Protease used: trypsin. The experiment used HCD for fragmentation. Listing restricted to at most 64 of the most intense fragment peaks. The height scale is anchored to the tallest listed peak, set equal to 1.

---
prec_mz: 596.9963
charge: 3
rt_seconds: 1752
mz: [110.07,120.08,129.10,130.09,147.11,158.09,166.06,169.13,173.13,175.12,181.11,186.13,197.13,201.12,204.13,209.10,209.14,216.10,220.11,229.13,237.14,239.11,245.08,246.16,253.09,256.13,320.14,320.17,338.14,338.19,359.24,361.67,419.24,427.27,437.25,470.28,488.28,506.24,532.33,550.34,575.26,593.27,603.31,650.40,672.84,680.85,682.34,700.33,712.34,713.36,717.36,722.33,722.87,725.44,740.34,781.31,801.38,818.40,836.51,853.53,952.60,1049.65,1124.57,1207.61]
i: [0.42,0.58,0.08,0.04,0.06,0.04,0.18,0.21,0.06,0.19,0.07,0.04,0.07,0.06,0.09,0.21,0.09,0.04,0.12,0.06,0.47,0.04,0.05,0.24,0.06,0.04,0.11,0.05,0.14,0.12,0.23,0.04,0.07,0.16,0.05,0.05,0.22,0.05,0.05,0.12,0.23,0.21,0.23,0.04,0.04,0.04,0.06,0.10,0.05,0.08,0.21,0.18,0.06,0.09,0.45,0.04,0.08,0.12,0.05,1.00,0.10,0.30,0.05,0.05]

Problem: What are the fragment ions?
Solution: 147.11 -> y1 +K | 204.13 -> y2 +G | 853.53 -> y8 | 427.27 -> y8++ | 952.60 -> y9 +V | 1049.65 -> y10 +P | 209.10 -> b2 +HA | 506.24 -> b5 +EPA | 593.27 -> b6 +S | 740.34 -> b7 +F | 129.10 -> y1-H2O | 130.09 -> y1-NH3 | 186.13 -> y2-H2O | 836.51 -> y8-NH3 | 320.14 -> b3-H2O | 575.26 -> b6-H2O | 722.33 -> b7-H2O | 361.67 -> b7-H2O++ | 181.11 -> a2 | 712.34 -> a7 | 169.13 -> PV-CO internal | 197.13 -> PV internal | 256.13 -> PAS internal | 650.40 -> PTRPVV internal | 110.07 -> immonium H | 120.08 -> immonium F

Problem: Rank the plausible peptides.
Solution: HAEPASFPVPTRPVVGK [secure, 99%]

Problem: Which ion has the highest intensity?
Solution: The peak at m/z 853.53 belongs to y8, i.e. the last 8 residues (PTRPVVGK), charge 1+.

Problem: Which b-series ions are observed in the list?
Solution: b2, b5, b6 and b7.

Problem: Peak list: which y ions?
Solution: y1, y2, y8, y9 and y10.

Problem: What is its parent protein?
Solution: Catalase (CAT3, A0A3B6QCE4), residues 402 to 418; it is shared, with other genes numbering 2.